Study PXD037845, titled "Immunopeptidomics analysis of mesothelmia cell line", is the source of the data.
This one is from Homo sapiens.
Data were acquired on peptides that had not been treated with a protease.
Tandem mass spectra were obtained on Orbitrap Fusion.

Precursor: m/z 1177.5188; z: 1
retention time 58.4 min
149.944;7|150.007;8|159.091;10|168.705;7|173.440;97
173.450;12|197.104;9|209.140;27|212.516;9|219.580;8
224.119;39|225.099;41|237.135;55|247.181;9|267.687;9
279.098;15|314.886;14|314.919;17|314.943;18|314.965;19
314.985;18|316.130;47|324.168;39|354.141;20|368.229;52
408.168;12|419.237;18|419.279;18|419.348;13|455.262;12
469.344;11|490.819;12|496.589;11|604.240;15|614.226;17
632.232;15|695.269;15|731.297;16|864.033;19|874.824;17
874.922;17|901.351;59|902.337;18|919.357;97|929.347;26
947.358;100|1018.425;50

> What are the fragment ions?
m/z 159.091: W immonium
m/z 316.130: b_2
m/z 324.168: internal SHV
m/z 354.141: internal ESH
m/z 368.229: y_3
m/z 455.262: y_4
m/z 919.357: a_7
m/z 929.347: b_7-18
m/z 947.358: b_7

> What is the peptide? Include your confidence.
1) WEYDESHVI, probability 0.99